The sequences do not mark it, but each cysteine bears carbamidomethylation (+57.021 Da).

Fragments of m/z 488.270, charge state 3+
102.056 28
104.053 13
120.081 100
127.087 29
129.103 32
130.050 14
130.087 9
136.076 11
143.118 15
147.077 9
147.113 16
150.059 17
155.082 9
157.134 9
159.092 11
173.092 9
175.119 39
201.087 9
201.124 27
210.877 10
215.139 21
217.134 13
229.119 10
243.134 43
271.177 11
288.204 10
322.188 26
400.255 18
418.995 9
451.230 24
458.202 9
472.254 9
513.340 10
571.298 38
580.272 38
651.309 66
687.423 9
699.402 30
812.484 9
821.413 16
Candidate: KASILEGLAEEFR [near certain]
PTMs: none
Chemical formula: C65H107N17O21
Calculated mass: 1461.7827 Da
Intensity explained: 61%
From protein: RNA-binding protein 25-like isoform X1 (LOC116309075, A0A6P8J6Q8)
Protein positions: 200-212
Observed mass: 1461.788 Da
Residues the ladder does not order: K1-I4
What each peak is:
102.056 28 immonium E
104.053 13 unassigned
120.081 100 immonium F
127.087 29 unassigned
129.103 32 unassigned
130.050 14 unassigned
130.087 9 unassigned
136.076 11 unassigned
143.118 15 unassigned
147.077 9 unassigned
147.113 16 unassigned
150.059 17 unassigned
155.082 9 unassigned
157.134 9 unassigned
159.092 11 unassigned
173.092 9 AE-CO internal
175.119 39 y1
201.087 9 AE internal
201.124 27 SI internal
210.877 10 unassigned
215.139 21 LE-CO internal
217.134 13 unassigned
229.119 10 unassigned
243.134 43 LE internal
271.177 11 unassigned
288.204 10 unassigned
322.188 26 y2
400.255 18 b4
418.995 9 unassigned
451.230 24 y3
458.202 9 unassigned
472.254 9 unassigned
513.340 10 b5
571.298 38 unassigned
580.272 38 y4
651.309 66 y5
687.423 9 unassigned
699.402 30 b7
812.484 9 b8
821.413 16 y7

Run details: Origin (species): Actinia fragacea. The sample: extract: SDT buffer protein extract, trypsin digest. The protease used was trypsin. Instrument: Q Exactive HF (fragmentation by HCD).